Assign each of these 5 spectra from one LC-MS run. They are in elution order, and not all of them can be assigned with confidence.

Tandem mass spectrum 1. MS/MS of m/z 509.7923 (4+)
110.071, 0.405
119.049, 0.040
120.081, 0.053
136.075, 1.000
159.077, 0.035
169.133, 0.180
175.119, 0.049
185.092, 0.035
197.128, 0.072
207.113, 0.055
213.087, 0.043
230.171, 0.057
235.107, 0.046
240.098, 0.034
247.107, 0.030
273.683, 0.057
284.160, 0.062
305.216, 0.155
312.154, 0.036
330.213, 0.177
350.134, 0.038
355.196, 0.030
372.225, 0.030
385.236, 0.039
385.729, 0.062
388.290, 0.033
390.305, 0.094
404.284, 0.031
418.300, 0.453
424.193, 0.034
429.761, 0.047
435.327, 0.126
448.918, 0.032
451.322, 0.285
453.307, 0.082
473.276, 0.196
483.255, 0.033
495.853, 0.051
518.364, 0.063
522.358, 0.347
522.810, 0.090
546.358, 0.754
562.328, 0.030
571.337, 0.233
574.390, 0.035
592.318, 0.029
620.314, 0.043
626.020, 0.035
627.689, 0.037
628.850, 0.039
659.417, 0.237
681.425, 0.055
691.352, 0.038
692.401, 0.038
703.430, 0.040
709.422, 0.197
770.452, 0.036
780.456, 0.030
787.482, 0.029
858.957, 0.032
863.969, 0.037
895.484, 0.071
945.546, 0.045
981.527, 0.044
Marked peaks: 451.322 (y1 +K[+304.2071]), 522.358 (y2 +A), 659.417 (y3 +H), 330.213 (y3^2+), 787.482 (y4 +Q), 429.761 (y5^2+ +A), 945.546 (y6 +S), 473.276 (y6^2+), 522.810 (y7^2+ +V), 571.337 (y8^2+ +P), 628.850 (y9^2+ +D), 418.300 (b1 +[+304.2071]-L), 546.358 (b2 +Q), 709.422 (b3 +Y), 780.456 (b4 +A), 895.484 (b5 +D), 770.452 (y4-NH3), 385.729 (y4-NH3^2+), 562.328 (y8-H2O^2+), 692.401 (b3-NH3), 390.305 (a1), 518.364 (a2), 681.425 (a3), 159.077 (internal SA), 169.133 (internal PV-CO), 185.092 (internal DP-CO), 197.128 (internal PV), 207.113 (internal YA-CO), 213.087 (internal DP), 235.107 (internal YA), 284.160 (internal PVS), 312.154 (internal DPV), 350.134 (internal YAD), 355.196 (internal PVSA), 424.193 (internal SAQH), 483.255 (internal PVSAQ), 620.314 (internal PVSAQH), 110.071 (imm(H)), 136.075 (imm(Y)), 305.216 (whole tag)
Peptide: [+304.2071]-LQYADPVSAQHAK[+304.2071]
P(correct): 0.99
Backbone bonds with an ion: 12 of 12
Measured neutral mass: 2035.140 Da

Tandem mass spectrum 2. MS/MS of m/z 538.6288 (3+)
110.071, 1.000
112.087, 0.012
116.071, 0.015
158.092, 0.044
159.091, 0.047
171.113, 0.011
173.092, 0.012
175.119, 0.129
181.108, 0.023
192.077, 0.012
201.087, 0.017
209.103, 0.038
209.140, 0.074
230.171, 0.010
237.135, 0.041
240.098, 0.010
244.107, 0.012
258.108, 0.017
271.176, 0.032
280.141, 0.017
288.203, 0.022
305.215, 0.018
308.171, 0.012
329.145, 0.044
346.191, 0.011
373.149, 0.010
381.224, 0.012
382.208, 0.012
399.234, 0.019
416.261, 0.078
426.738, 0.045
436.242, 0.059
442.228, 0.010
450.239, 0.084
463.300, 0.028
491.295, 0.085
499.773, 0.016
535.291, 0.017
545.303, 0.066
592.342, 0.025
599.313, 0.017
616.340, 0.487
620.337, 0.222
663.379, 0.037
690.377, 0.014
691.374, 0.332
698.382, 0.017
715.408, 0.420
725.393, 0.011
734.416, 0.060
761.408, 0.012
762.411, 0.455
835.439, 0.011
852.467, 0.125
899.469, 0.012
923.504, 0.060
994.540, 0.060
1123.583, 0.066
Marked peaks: 175.119 (y1 +R), 852.467 (y7), 426.738 (y7^2+), 923.504 (y8 +A), 1123.583 (y10 +AE), 491.295 (b1 +[+304.2071]-W), 691.374 (b3 +AE), 762.411 (b4 +A), 158.092 (y1-NH3), 835.439 (y7-NH3), 463.300 (a1), 663.379 (a3), 734.416 (a4), 112.087 (imm(R-NH3)), 159.091 (imm(W)), 305.215 (whole tag)
Peptide: [+304.2071]-WAEALREISGR with a sodium ion in place of a proton (+21.982 Da); the site is not settled
P(correct): 0.35
Measured neutral mass: 1612.865 Da

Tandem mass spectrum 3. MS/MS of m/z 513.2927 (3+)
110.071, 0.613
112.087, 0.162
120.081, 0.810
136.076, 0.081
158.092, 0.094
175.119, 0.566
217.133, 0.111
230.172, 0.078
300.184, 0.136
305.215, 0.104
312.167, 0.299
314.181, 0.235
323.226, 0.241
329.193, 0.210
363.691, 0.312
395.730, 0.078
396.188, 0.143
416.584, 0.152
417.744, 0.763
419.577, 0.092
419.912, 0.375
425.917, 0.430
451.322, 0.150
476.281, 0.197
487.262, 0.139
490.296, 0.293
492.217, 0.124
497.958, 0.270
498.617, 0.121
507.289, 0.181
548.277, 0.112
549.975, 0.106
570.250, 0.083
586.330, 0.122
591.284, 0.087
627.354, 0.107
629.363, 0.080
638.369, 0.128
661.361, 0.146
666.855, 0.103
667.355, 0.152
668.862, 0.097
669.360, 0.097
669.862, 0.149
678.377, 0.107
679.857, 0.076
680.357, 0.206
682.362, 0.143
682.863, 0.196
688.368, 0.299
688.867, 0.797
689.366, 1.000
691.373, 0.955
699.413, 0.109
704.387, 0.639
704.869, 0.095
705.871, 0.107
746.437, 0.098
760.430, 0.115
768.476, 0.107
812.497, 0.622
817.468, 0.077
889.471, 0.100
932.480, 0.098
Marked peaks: 175.119 (y1 +R), 329.193 (y3 +PG), 487.262 (y5 +GT), 586.330 (y6 +V), 699.413 (y7 +L), 812.497 (y8 +I), 476.281 (b2 +[+304.2071]-NG), 158.092 (y1-NH3), 312.167 (y3-NH3), 932.480 (y9-NH3), 507.289 (precursor-H2O^3+), 112.087 (imm(R-NH3)), 305.215 (whole tag)
Peptide: [+304.2071]-NGIDILVGTPGR + a sodium ion in place of a proton (+21.982 Da) (site open)
P(correct): 0.90
Measured neutral mass: 1536.856 Da

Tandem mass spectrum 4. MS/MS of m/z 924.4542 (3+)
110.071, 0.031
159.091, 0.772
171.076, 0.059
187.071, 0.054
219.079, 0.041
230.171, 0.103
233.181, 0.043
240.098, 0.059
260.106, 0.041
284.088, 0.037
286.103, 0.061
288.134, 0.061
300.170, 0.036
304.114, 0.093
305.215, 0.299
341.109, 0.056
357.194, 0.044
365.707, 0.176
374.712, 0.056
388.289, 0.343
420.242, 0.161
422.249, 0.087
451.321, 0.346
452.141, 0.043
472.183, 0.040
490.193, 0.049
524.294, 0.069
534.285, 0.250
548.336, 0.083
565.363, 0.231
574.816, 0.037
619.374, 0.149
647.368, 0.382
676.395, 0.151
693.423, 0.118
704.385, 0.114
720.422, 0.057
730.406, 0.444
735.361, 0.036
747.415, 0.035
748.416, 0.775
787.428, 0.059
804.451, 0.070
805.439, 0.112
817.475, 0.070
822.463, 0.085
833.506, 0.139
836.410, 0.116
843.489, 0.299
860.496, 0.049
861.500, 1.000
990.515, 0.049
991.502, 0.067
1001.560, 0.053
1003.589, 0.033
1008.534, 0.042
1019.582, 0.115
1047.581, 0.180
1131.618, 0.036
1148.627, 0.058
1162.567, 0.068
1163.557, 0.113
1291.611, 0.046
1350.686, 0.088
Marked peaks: 451.321 (y1 +K[+304.2071]), 565.363 (y2 +N), 693.423 (y3 +Q), 822.463 (y4 +E), 1008.534 (y6 +GE), 1162.567 (y8 +GD[-18.0106]), 420.242 (b1 +[+304.2071]-D), 534.285 (b2 +N), 647.368 (b3 +L), 748.416 (b4 +T), 861.500 (b5 +L), 1047.581 (b6 +W), 1148.627 (b7 +T), 1350.686 (b9 +SD), 548.336 (y2-NH3), 676.395 (y3-NH3), 804.451 (y4-H2O), 805.439 (y4-NH3), 990.515 (y6-H2O), 991.502 (y6-NH3), 730.406 (b4-H2O), 843.489 (b5-H2O), 619.374 (a3), 720.422 (a4), 833.506 (a5), 1019.582 (a6), 187.071 (internal GE), 260.106 (internal MQ), 284.088 (internal D[-18.0106]GE), 286.103 (internal TSD-H2O), 288.134 (internal WT), 300.170 (internal LW), 304.114 (internal TSD), 341.109 (internal GD[-18.0106]GE), 490.193 (internal WTSD), 159.091 (imm(W)), 305.215 (whole tag)
Peptide: [+304.2071]-DNLTLWTSDMQGD[-18.0106]GEEQNK[+304.2071]
P(correct): 0.60
Alternative assignments: [+304.2071]-DNLTLWTSDMQGDGE[-18.0106]EQNK[+304.2071] 0.15; [+304.2071]-DNLTLWTS[-18.0106]DMQGDGEEQNK[+304.2071] 0.05
Positional isomers that this scan does not fully resolve.
Measured neutral mass: 2770.341 Da

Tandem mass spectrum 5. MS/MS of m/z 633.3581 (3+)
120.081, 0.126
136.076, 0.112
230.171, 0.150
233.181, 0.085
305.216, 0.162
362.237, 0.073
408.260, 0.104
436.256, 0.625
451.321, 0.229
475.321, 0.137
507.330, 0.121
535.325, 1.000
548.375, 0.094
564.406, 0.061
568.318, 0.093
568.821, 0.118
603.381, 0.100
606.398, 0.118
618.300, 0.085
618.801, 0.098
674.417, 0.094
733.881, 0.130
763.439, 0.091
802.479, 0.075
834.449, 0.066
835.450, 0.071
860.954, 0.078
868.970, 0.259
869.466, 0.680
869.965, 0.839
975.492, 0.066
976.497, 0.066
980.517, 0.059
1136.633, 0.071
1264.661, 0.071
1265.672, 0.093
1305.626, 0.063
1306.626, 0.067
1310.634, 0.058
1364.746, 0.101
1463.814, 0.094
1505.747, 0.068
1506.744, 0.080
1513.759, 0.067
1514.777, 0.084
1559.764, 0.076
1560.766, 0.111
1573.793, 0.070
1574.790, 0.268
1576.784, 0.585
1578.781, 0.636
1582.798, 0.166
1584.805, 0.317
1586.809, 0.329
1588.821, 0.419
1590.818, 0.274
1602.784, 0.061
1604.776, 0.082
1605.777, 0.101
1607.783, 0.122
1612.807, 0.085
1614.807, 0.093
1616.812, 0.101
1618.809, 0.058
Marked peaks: 451.321 (y1 +K[+304.2071]), 564.406 (y2 +I), 568.318 (y7^2+), 436.256 (b1 +[+304.2071]-M), 535.325 (b2 +V), 763.439 (b4 +VE), 408.260 (a1), 507.330 (a2), 606.398 (a3), 136.076 (imm(Y)), 305.216 (whole tag), 568.821 (y7^2+ M+1)
Peptide: [+304.2071]-MVVESAYEVIK[+304.2071] with a sodium ion in place of a proton (+21.982 Da) (unlocalised)
P(correct): 0.90
Measured neutral mass: 1897.052 Da

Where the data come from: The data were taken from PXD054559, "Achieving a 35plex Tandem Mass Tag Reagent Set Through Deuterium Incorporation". Taxon: Homo sapiens. Experimental condition: material: cells. The peptides result from digestion with trypsin. Note that fragmentation was by HCD.